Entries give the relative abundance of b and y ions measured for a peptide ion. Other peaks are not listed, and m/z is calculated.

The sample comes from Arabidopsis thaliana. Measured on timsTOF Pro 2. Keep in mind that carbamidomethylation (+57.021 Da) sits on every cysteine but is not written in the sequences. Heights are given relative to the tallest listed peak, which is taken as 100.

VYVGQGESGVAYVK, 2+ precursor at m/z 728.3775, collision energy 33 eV
636.37 64 y6
723.40 100 y7
852.45 81 y8
909.47 84 y9
1094.55 91 y11
1193.62 48 y12

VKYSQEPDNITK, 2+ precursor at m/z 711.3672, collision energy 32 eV
228.17 100 b2
248.16 35 y2
391.23 79 b3
606.32 44 b5
687.37 60 y6
735.37 66 b6
816.41 21 y7
944.47 42 y8
947.45 35 b8
1031.50 61 y9
1194.56 47 y10

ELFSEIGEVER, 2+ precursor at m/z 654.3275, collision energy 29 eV
477.23 32 b4
532.27 76 y4
589.29 76 y5
702.38 100 y6
918.45 65 y8
1065.52 35 y9

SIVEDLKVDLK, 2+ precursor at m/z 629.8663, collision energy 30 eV
260.20 100 y2
300.19 80 b3
375.22 60 y3
474.29 56 y4
602.39 62 y5
715.47 39 y6
785.44 59 b7
830.50 58 y7
884.51 26 b8
959.54 60 y8
999.54 59 b9
1058.61 75 y9

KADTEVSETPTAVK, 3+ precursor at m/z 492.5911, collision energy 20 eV
246.18 75 y2
258.16 100 y5++
315.17 20 b3
317.22 43 y3
366.18 52 b7++
416.21 62 b4
418.27 59 y4
466.26 75 y9++
515.32 56 y5
545.26 65 b5
615.80 82 b12++
616.37 41 y6
644.33 52 b6
731.36 62 b7
745.41 38 y7
832.44 16 y8
860.40 33 b8

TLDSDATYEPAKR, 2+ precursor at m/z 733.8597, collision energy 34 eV
374.25 32 y3
417.20 83 b4
471.30 76 y4
532.22 55 b5
600.35 22 y5
603.26 45 b6
763.41 82 y6
864.46 48 y7
867.37 62 b8
935.49 39 y8
1050.52 84 y9
1137.55 100 y10
1252.58 51 y11

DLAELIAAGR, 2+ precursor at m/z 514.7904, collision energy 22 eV
300.16 57 b3
374.21 65 y4
429.20 35 b4
487.30 35 y5
600.38 100 y6
729.43 60 y7
800.46 34 y8

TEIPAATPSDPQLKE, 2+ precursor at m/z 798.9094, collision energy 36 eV
231.10 100 b2
344.18 41 b3
512.27 54 b5
583.31 98 b6
614.35 58 y5
729.38 21 y6
913.46 18 y8
1014.51 17 y9
1085.55 60 y10
1253.64 65 y12

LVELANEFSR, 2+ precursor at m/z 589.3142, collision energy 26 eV
342.20 84 b3
409.22 88 y3
455.29 87 b4
652.30 100 y5
723.34 56 y6
836.43 16 y7
965.47 57 y8

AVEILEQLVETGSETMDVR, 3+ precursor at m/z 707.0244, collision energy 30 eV
300.16 7 b3
389.21 21 y3
413.24 67 b4
520.25 64 y4
526.32 16 b5
562.75 69 y10++
621.30 46 y5
655.37 88 b6
750.35 34 y6
783.42 64 b7
837.38 100 y7
894.40 40 y8
896.51 73 b8
995.45 50 y9
995.58 69 b9
1124.49 82 y10
1223.56 43 y11
1464.70 44 y13

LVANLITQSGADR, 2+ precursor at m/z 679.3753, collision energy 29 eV
398.24 76 b4
418.20 50 y4
505.24 85 y5
511.32 62 b5
624.41 75 b6
633.30 76 y6
725.46 100 b7
734.34 76 y7
847.43 87 y8
853.51 63 b8
940.55 54 b9
960.51 45 y9
1074.55 45 y10
1145.59 26 y11

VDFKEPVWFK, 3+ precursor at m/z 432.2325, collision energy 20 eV
480.26 60 y3
540.80 43 y8++
598.31 100 y9++
619.31 7 b5
676.38 56 y5
805.42 88 y6

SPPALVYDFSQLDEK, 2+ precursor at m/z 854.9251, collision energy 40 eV
466.27 71 b5
565.33 84 b6
632.33 30 y5
719.36 70 y6
728.40 29 b7
843.42 85 b8
866.43 40 y7
981.45 51 y8
1144.52 100 y9
1243.58 66 y10
1427.71 22 y12
1524.76 29 y13

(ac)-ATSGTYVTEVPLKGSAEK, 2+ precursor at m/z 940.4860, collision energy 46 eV
460.20 85 b5
619.34 30 y6
623.27 68 b6
722.34 35 b7
823.38 46 b8
829.48 100 y8
1057.59 65 y10
1158.64 66 y11
1257.70 39 y12
1420.77 24 y13